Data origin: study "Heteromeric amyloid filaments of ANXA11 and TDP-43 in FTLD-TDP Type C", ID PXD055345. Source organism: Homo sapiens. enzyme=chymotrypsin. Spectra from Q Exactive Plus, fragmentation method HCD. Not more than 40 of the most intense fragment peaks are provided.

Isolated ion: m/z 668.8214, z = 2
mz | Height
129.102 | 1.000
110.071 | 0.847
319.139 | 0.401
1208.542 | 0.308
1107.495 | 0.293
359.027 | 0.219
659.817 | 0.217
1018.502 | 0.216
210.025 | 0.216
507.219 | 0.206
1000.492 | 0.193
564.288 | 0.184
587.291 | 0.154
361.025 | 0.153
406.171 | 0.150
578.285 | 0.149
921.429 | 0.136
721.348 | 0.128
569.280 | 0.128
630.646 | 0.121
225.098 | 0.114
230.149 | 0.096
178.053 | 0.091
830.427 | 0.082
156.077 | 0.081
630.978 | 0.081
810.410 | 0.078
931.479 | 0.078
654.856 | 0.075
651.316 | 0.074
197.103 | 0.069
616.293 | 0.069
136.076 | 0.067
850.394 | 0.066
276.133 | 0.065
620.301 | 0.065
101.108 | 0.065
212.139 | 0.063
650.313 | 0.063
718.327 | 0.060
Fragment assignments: 319.139 is y2; 406.171 is y3; 507.219 is y4; 620.301 is y5; 721.348 is y6; 850.394 is y7; 921.429 is y8; 1107.495 is y10; 1208.542 is y11; 230.149 is b2; 616.293 is b6; 830.427 is b8; 931.479 is b9; 1018.502 is b10; 578.285 is b11^2; 212.139 is b2-18; 1000.492 is b10-18; 569.280 is b11-18^2; 101.108 is a1; 659.817 is precursor-18^2; 197.103 is internal-SH-28; 225.098 is internal-SH; 110.071 is immonium H; 136.076 is immonium Y
Proposed peptide: KTGEAETITSHY
P(correct): 0.99
Modifications: none; Chemical formula: C57H89N15O22; Error: -1.8 ppm; Intensity explained: 61%; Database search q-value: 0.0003; Species: Homo sapiens; Order taken from the database: G3-E4